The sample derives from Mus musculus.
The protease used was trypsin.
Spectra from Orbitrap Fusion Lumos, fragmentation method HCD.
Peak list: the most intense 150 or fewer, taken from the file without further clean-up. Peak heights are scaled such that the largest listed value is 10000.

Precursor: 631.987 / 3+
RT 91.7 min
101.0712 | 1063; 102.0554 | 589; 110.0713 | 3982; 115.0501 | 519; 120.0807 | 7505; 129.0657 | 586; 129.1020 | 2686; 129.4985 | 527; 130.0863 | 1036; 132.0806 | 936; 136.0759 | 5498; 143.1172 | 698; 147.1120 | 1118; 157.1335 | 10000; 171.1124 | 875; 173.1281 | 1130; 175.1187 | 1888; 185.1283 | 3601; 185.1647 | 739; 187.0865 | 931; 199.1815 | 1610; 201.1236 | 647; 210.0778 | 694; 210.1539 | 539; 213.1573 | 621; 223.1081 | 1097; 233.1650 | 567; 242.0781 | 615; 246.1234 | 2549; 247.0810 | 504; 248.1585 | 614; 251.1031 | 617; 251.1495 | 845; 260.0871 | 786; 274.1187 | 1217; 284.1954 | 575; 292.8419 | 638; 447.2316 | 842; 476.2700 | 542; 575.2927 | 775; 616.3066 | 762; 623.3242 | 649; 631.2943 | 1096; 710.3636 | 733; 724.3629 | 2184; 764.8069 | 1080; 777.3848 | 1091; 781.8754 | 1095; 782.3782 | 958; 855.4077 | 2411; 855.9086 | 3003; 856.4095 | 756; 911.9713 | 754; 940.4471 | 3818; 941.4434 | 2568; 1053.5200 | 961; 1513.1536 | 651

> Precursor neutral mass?
1892.939 Da, calculated as (m/z − 1.00728) × 3.

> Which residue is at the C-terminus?
R = arginine.

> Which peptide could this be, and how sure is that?
ALFDGLSHIYTTQGQSR
Confidence: 0.99

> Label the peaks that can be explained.
175.1187	y1
575.2927	y5
777.3848	y7
940.4471	y8
1053.5200	y9
781.8754	y14^2+
855.4077	y15^2+
911.9713	y16^2+
185.1283	b2
447.2316	b4
724.3629	b13^2+
157.1335	a2
143.1172	GL-CO internal
171.1124	GL internal
173.1281	LS-CO internal
201.1236	LS internal
251.1495	HI internal
101.0712	imm(Q)
110.0713	imm(H)
120.0807	imm(F)
136.0759	imm(Y)
782.3782	y14^2+ M+1
855.9086	y15^2+ M+1
856.4095	y15^2+ M+2
941.4434	y8 M+1

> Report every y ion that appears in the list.
y1, y5, y7, y8, y9, y14, y15 and y16.

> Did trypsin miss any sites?
Count: 0.

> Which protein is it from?
histone acetyltransferase (Kat6b, A0A5F8MQ39), residues 543 to 559.

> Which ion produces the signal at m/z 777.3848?
m/z 777.3848 is y7: the last 7 residues (TTQGQSR), charge 1+.